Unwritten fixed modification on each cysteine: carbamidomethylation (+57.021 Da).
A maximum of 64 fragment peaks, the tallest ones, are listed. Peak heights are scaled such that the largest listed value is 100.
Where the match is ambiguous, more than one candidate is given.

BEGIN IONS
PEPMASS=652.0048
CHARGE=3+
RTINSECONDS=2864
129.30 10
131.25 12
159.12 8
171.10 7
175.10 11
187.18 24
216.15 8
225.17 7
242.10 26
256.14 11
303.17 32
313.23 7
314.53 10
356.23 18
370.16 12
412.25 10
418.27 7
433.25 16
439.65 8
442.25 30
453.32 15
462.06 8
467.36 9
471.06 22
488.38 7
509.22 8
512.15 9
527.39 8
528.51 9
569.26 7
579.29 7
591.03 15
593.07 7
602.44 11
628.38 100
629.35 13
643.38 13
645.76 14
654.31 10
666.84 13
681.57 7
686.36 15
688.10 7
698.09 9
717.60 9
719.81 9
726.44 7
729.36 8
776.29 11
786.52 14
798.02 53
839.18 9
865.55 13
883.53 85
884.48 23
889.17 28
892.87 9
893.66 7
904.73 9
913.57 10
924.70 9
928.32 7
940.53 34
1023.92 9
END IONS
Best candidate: LQQTASGINTGPGTPLDGAR
Match confidence: very high
PTMs: none | Calculated monoisotopic mass: 1952.9916 Da | Precursor error: +0.5 ppm | Share of listed intensity explained: 47% | Cleavages seen: 12 of 19 | Neutral mass: 1952.993 Da | Residues the ladder does not order: L1-Q2, T4-G7, I8-N9, P15-L16, G18-A19
Assignments: 175.10 -> y1, 303.17 -> y3, 418.27 -> y4, 628.38 -> y6, 729.36 -> y7, 786.52 -> y8, 883.53 -> y9, 442.25 -> y9++, 940.53 -> y10, 471.06 -> y10++, 242.10 -> b2, 370.16 -> b3, 686.36 -> b7, 913.57 -> b9, 569.26 -> y12-H2O++, 225.17 -> b2-NH3, 453.32 -> b4-H2O, 527.39 -> b11-H2O++, 884.48 -> y9 iso1

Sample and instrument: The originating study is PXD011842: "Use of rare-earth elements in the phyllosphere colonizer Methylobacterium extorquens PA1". The sample derives from Methylorubrum extorquens PA1. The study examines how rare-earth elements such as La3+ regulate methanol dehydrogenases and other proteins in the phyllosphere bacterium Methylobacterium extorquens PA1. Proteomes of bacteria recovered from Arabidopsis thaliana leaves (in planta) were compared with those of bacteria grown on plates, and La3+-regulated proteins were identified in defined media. Sample conditions: strain: PA1; material: bacterial cells; setting: in planta (Arabidopsis thaliana phyllosphere). The protease here was trypsin. Acquired on Orbitrap Fusion with HCD. Fragments were measured at unit resolution, so match them within 0.5 m/z.